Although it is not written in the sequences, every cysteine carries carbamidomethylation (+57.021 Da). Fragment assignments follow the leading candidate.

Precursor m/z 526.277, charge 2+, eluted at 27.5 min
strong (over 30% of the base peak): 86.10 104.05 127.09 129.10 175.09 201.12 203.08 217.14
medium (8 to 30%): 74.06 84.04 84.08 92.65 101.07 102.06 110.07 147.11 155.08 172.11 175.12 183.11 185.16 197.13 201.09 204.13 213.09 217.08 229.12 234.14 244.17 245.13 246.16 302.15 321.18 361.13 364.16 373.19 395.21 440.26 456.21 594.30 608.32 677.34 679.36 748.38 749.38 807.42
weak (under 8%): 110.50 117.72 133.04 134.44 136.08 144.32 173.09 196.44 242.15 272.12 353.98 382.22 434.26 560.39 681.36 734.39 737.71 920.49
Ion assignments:
mz,ion
147.11,y1+
234.14,y2+
321.18,y3+
434.26,y4+
608.32,y6+
679.36,y7+
807.42,y8+
920.49,y9+
245.13,b2+
373.19,b3+
129.10,y1-H2O+
395.21,y8-H2O++
217.14,a2+
84.04,Imm-Q-NH3
84.08,Imm-K-NH3
86.10,Imm-L/I
101.07,Imm-Q
104.05,Imm-M
Proposed peptides:
1. MLQASSISSK, 99%
Chemical formula: C43H78N12O16S; Monoisotopic mass: 1050.5379 Da; Explained intensity: 42%; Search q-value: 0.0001; Protein match: Desmoplakin (DSP, A0A671Y523); Location: 2649-2658; Organism: Sparus aurata; Order not fixed by the main ion series: none

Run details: organism=Sparus aurata. Recorded for this sample: material: skin mucus; treatment: hypoxia. Peptides were generated by digestion with trypsin. Note that the instrument was Q Exactive.